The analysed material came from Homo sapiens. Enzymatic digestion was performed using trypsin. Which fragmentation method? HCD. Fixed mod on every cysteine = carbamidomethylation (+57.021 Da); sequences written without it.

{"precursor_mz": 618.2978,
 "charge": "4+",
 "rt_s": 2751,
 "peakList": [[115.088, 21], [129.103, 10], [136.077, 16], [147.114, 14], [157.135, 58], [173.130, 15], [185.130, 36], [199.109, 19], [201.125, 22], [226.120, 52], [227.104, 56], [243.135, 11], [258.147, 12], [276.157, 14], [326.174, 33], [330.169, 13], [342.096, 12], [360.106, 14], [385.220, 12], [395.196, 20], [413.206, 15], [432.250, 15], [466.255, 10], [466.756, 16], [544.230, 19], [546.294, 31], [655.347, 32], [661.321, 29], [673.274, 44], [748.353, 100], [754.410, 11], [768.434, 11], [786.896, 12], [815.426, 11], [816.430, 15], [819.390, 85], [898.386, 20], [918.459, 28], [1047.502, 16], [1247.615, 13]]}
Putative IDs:
#1 ALEDDEPQPEVSLEVASDNGVEK: high, 99%
Elemental formula: C103H164N26O44; Calculated monoisotopic mass: 2469.1395 Da; Intensity explained: 82%; Bond coverage: 14 of 22; Protein match: Interferon-inducible GTPase 5 (IRGC, Q6NXR0); Location: 403-425; Observed mass: 2469.162 Da
Identified fragments: y1-H2O = 129.103, y1 = 147.114, a2 = 157.135, int SL-CO = 173.130, b2 = 185.130, int EP-CO = 199.109, int SL = 201.125, int PQ = 226.120, int EP = 227.104, int LE = 243.135, y2-H2O = 258.147, y2 = 276.157, int PEV = 326.174, int SLE = 330.169, int EDD-H2O = 342.096, int EDD = 360.106, int PEVS = 413.206, y4 = 432.250, b5 = 544.230, y5 = 546.294, y6 = 661.321, b6 = 673.274, y7 = 748.353, y15^2 = 786.896, y8 = 819.390, b8 = 898.386, y9 = 918.459, y10 = 1047.502, y12 = 1247.615